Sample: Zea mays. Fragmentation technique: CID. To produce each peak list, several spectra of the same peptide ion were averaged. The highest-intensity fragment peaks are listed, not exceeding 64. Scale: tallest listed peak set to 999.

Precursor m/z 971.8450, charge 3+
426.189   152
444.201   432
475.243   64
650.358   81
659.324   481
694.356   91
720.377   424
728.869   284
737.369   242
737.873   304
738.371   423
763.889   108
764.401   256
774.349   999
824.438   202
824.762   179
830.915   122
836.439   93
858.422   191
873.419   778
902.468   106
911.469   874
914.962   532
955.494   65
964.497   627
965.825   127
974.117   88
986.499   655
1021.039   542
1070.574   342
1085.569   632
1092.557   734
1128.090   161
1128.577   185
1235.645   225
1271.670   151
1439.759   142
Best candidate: AATEAPPKPTQPPTSPSGIVLVDPSEAQK - 0.90
Intensity explained: 88%
Ion assignments:
ion	m/z
y7	774.349
y18^2+	911.469
y8	873.419
b11	1092.557
y9	986.499
y10	1085.569
b10	964.497
b21^2+	1021.039
b19^2+	914.962
y6	659.324
b5	444.201
y14^2+	720.377
b15^2+ iso1	738.371
b22^2+	1070.574
b15^2+	737.873
b15-H2O^2+	728.869
y24^2+	1235.645
b18^2+	858.422
b23^2+ iso1	1128.577
b23^2+	1128.090
b5-H2O	426.189
y14	1439.759
prec-H2O^3+	965.825
y15^2+	763.889
y18-H2O^2+	902.468
b14^2+	694.356
b20-H2O^2+	955.494
y4	475.243